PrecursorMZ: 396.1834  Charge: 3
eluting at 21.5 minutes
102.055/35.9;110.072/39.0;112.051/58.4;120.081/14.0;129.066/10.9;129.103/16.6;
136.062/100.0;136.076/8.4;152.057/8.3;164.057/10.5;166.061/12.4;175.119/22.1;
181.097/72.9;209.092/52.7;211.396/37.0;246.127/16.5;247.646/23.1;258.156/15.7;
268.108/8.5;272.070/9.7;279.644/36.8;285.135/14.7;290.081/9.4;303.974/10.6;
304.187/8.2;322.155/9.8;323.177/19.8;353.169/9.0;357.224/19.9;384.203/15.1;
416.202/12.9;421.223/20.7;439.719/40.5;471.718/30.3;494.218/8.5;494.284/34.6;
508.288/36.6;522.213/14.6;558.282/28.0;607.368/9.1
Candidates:
- EPEC[Carbamidomethyl]IHVM[Oxidation]R (99%)
Modified residues: carbamidomethylation on C4 and oxidation on M8 | Elemental formula: C48H79N15O16S2 | Calculated monoisotopic mass: 1185.5271 Da | Mass error: +1.1 ppm | Intensity explained: 43% | Cleavages seen: 6 of 8 | Protein match: Heat shock 70 kDa protein 12A (Hspa12a, Q8K0U4) | Location: 77-85 | Taxon: Mus musculus | Neutral mass: 1185.528 Da | Order taken from the database: P2-E3, C4-I5
Marked peaks: a1 (102.055); imm(H) (110.072); y1 (175.119); b2-H2O (209.092); y4-CH4SO++ (247.646); y2-CH4SO (258.156); y4++ (279.644); y2 (322.155); y8+++ (353.169); y3-CH4SO (357.224); y6-CH4SO++ (384.203); y6++ (416.202); y3 (421.223); y7-H2O++ (471.718); y4-CH4SO (494.284); y4 (558.282); y5-CH4SO (607.368)

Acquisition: The sample material stems from Mus musculus. The digest was prepared with trypsin. Fragmentation mode: HCD.